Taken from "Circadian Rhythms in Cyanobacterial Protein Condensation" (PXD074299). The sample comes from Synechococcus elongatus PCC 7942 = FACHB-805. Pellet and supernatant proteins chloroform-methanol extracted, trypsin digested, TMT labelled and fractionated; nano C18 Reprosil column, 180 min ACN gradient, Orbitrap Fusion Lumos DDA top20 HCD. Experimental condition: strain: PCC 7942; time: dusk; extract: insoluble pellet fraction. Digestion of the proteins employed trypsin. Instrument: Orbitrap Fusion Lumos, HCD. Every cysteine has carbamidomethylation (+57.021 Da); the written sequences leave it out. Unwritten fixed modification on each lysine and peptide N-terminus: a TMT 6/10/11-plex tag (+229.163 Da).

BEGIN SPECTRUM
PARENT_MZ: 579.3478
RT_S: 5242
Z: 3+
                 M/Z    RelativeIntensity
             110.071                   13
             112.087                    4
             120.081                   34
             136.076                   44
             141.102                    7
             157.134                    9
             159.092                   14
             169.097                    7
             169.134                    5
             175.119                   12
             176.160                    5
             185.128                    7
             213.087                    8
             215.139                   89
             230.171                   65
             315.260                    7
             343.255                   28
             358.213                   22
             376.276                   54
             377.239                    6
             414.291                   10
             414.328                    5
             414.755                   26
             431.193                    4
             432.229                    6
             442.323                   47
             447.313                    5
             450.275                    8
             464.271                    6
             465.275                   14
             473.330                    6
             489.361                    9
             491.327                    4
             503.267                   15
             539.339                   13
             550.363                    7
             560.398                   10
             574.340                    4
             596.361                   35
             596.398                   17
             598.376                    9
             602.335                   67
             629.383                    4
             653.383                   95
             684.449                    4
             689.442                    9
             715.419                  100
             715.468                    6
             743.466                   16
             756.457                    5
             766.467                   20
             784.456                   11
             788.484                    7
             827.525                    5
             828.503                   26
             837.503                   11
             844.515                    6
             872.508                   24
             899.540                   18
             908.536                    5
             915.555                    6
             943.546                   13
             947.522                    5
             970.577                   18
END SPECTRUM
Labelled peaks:
  136.076 immonium Y
  157.134 int. LA-CO
  185.128 int. LA
  230.171 whole tag
  376.276 y1
  432.229 b2
  503.267 b3
  539.339 y2
  574.340 a4
  596.361 y3
  602.335 b4
  653.383 y4
  715.419 b5
  766.467 y5
  828.503 b6
  837.503 y6
  899.540 b7
  908.536 y7
  970.577 b8
Peptide candidates:
1. SDAVLLAAIGGYK	99%
Molecular formula: C74[13C]8H136N16[15N]2O22; Precursor mass error: -4.0 ppm; Share of listed intensity explained: 52%; Observed mass: 1735.022 Da; Specificity: one end was not made by the enzyme